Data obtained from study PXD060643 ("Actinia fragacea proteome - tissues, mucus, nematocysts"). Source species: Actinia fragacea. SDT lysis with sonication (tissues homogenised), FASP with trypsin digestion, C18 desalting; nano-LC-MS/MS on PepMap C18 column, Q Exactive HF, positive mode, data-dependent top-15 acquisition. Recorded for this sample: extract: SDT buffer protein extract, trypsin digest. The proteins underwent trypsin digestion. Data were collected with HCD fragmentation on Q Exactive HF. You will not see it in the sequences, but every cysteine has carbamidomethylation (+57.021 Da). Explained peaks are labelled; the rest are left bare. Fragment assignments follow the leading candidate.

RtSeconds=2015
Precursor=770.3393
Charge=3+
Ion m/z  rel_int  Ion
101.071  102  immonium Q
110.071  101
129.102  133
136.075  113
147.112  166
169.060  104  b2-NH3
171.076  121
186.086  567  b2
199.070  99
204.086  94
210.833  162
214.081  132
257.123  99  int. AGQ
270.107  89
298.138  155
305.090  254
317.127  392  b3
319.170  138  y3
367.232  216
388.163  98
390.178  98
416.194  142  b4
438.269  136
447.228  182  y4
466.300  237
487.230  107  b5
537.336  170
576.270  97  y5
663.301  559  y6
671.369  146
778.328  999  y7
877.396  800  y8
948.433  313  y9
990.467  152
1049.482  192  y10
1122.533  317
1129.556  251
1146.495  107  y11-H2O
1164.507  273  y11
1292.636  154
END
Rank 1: GQMVAGQGETSVDTAVDSEQSGR
Chance of being right: 90%
Chemical formula: C90H149N29O40S
Calculated mass: 2308.0237 Da
Mass error: -12.0 ppm
Matched intensity: 59%
Backbone bonds with an ion: 13 of 22
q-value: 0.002
Protein: NADH dehydrogenase [ubiquinone] iron-sulfur protein 4, mitochondrial (LOC116296806, A0A6P8I6V3)
Protein positions: 32-54
Neutral mass: 2307.996 Da